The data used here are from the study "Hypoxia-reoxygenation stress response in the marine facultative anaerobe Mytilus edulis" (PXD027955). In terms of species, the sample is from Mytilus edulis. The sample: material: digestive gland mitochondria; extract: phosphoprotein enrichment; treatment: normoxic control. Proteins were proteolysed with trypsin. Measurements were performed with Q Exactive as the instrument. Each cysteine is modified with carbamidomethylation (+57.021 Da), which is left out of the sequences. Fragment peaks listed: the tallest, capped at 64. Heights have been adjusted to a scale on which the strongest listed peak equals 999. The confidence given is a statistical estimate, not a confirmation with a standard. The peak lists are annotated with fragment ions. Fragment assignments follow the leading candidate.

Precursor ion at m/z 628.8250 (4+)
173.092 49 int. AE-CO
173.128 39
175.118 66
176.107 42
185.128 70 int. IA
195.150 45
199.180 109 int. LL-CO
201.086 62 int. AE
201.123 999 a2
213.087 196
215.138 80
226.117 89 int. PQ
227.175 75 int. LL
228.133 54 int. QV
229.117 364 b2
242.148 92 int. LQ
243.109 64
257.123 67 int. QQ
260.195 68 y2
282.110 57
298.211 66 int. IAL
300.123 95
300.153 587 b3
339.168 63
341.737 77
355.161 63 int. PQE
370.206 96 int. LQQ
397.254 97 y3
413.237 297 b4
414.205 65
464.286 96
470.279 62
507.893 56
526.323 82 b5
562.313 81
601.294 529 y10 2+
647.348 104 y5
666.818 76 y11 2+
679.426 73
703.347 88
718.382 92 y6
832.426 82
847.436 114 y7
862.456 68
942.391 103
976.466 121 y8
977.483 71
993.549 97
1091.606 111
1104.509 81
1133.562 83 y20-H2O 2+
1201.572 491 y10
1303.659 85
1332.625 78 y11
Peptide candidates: {"DIALLQQVVAEMPQEEASYHIK": "99%"}
PTMs: none; Chemical formula: C111H178N28O36S; Mass error: +1.2 ppm; Bonds covered: 12 of 21; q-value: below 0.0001; Neutral mass: 2511.271 Da; Order not fixed by the main ion series: D1-I2, Q6-E11, P13-Q14, S18-Y19, I21-K22